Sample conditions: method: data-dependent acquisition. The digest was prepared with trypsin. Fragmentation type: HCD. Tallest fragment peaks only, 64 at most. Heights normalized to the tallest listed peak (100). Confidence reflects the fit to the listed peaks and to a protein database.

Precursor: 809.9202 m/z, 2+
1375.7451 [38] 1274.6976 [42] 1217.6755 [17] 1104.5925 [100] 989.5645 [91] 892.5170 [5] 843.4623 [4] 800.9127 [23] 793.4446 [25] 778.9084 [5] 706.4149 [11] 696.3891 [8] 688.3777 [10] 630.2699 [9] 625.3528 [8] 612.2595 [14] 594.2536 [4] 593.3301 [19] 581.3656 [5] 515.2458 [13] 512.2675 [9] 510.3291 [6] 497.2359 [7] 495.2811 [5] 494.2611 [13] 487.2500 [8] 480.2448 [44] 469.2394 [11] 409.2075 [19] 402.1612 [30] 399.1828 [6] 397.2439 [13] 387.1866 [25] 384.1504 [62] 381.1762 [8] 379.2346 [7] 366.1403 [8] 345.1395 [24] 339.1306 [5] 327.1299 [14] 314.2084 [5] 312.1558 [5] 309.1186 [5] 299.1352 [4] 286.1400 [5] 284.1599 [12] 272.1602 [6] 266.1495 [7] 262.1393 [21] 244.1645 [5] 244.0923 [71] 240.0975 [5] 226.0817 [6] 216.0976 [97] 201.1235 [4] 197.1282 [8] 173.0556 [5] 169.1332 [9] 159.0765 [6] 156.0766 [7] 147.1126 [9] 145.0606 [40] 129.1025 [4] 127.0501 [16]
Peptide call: [+57.0215]-DATGIDPVSLIAFDK (confidence 45%); or D[+57.0215]ATGIDPVSLIAFDK (confidence 45%)
Measured neutral mass: 1617.826 Da
Peaks accounted for under the best match: 147.1126 (y1) | 262.1393 (y2) | 409.2075 (y3) | 480.2448 (y4) | 593.3301 (y5) | 706.4149 (y6) | 793.4446 (y7) | 892.5170 (y8) | 989.5645 (y9) | 495.2811 (y9(2+)) | 1104.5925 (y10) | 1217.6755 (y11) | 1274.6976 (y12) | 1375.7451 (y13) | 688.3777 (y13(2+)) | 173.0556 (b1) | 244.0923 (b2) | 345.1395 (b3) | 402.1612 (b4) | 515.2458 (b5) | 630.2699 (b6) | 129.1025 (y1-H2O) | 226.0817 (b2-H2O) | 327.1299 (b3-H2O) | 384.1504 (b4-H2O) | 497.2359 (b5-H2O) | 612.2595 (b6-H2O) | 145.0606 (a1) | 216.0976 (a2) | 487.2500 (a5) | 800.9127 (parent-H2O(2+)) | 159.0765 (int(TG)) | 169.1332 (int(PV-CO)) | 197.1282 (int(PV)) | 201.1235 (int(SL)) | 266.1495 (int(PVS-H2O)) | 272.1602 (int(TGI)) | 284.1599 (int(PVS)) | 286.1400 (int(GID)) | 312.1558 (int(DPV)) | 314.2084 (int(SLI)) | 387.1866 (int(TGID)) | 397.2439 (int(PVSL)) | 510.3291 (int(PVSLI)) | 581.3656 (int(PVSLIA))